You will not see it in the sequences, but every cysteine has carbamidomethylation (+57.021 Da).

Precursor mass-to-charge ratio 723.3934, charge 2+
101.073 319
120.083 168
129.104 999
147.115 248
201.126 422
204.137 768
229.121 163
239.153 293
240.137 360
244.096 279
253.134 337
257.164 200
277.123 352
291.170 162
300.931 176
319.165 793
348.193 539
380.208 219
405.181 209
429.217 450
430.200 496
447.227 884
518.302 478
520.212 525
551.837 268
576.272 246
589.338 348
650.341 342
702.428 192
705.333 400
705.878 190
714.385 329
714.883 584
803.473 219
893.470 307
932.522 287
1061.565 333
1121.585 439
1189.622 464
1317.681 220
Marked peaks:
* 101.073 = Imm-Q
* 129.104 = y1-H2O
* 147.115 = y1
* 204.137 = y2
* 239.153 = b2-H2O
* 240.137 = b2-NH3
* 257.164 = b2
* 291.170 = y3
* 348.193 = y4
* 518.302 = y6
* 589.338 = y7
* 650.341 = b13^2
* 702.428 = y8
* 714.385 = p-H2O^2
* 714.883 = p-NH3^2
* 803.473 = y9
* 932.522 = y10
* 1061.565 = y11
* 1189.622 = y12
* 1317.681 = y13
ID: KQQEETLAGLGSGK, probability 0.99
PTMs: none
Theoretical neutral mass: 1444.7522 Da
Intensity explained: 51%
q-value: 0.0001
Source protein: Transcription-repair-coupling factor (mfd, A0A2X0SDE7)
Protein's organism: Brochothrix thermosphacta
Measured neutral mass: 1444.772 Da

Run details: Sample details: material: bacterial cells; medium: meat simulation medium; time: exponential growth phase. For digestion, trypsin was used. Instrument: Q Exactive HF-X, HCD.